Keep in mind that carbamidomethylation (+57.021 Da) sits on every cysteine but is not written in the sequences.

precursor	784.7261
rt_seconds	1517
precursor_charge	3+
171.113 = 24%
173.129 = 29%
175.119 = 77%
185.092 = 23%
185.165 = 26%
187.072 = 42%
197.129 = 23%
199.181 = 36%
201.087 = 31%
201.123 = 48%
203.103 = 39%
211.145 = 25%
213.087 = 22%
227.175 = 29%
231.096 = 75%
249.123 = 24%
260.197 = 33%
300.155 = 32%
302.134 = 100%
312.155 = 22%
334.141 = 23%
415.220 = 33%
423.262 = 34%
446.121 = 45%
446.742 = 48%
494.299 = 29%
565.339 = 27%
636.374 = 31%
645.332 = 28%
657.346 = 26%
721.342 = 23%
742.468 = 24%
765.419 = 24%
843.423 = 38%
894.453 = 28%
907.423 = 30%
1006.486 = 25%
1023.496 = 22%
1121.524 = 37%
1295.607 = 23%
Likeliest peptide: TEAIVMIGEIGGSAEEEAAAYIK - 0.99
Mods: none
Chemical formula: C102H166N24O37S
Monoisotopic mass: 2351.1566 Da
Error: -0.1 ppm
Bond coverage: 13 of 22
Measured neutral mass: 2351.156 Da
Residues the ladder does not order: T1-E2, V5-M6, I7-I10, G11-A14, I22-K23
Peak annotations: IG internal = 171.11; GE internal = 187.07; EA internal = 201.09; a(2) = 203.10; b(2)-H2O = 213.09; b(2) = 231.10; y(2) = 260.20; IGE internal = 300.16; b(3) = 302.13; b(4) = 415.22; y(3) = 423.26; y(4) = 494.30; y(5) = 565.34; y(6) = 636.37; b(6) = 645.33; y(7) = 765.42; y(8) = 894.45; y(9)-NH3 = 1006.49; y(9) = 1023.50; y(13) = 1295.61

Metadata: Protease used: trypsin. The fragmentation method was HCD, and the measurements were made on Q Exactive.